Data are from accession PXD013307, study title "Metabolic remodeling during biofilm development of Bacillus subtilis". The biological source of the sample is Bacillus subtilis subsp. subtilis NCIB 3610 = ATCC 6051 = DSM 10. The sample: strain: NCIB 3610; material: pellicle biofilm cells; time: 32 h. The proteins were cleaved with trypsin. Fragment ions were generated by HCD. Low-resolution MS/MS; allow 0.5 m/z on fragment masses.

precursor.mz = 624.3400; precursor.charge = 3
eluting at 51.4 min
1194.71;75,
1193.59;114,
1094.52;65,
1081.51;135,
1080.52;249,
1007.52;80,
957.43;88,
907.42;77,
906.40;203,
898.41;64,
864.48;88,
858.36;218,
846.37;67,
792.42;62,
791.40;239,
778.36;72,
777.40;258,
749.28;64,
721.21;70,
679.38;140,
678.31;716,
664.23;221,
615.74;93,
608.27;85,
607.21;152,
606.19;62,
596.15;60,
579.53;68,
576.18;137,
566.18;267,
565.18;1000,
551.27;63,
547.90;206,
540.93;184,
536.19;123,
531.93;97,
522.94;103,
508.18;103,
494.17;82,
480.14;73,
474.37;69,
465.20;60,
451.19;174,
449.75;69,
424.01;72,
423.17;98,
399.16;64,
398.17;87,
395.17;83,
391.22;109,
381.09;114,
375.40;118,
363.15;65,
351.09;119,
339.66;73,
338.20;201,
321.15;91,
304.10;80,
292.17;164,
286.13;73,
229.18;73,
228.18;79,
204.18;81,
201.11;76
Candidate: IDGHLAGLSTDLINIYR
Conf.: confident
Mods: none | Elemental formula: C83H135N23O26 | Matched intensity: 70% | Bonds covered: 13 of 16 | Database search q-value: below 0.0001 | Source protein: Adenine deaminase (adeC, P39761) | Residues: 197-213 | Taxon: Bacillus subtilis | Residues the ladder does not order: I1-G3, Y16-R17
Peak annotations:
| m/z | ion |
|---|---|
| 201.11 | a(2) |
| 286.13 | b(3) |
| 304.10 | b(6)^2 |
| 321.15 | y(2)-NH3 |
| 338.20 | y(2) |
| 339.66 | y(5)^2 |
| 395.17 | a(4) |
| 423.17 | b(4) |
| 451.19 | y(3) |
| 474.37 | b(10)-H2O^2 |
| 508.18 | a(5) |
| 531.93 | b(11)-H2O^2 |
| 536.19 | b(5) |
| 540.93 | b(11)^2 |
| 547.90 | y(9)^2 |
| 565.18 | y(4) |
| 566.18 | y(4)+i |
| 607.21 | b(6) |
| 664.23 | b(7) |
| 678.31 | y(5) |
| 679.38 | y(5)+i |
| 777.40 | b(8) |
| 778.36 | b(8)+i |
| 791.40 | y(6) |
| 792.42 | y(6)+i |
| 846.37 | b(9)-H2O |
| 864.48 | b(9) |
| 906.40 | y(7) |
| 907.42 | y(7)+i |
| 1007.52 | y(8) |
| 1080.52 | b(11) |
| 1081.51 | b(11)+i |
| 1094.52 | y(9) |
| 1193.59 | b(12) |
| 1194.71 | b(12)+i |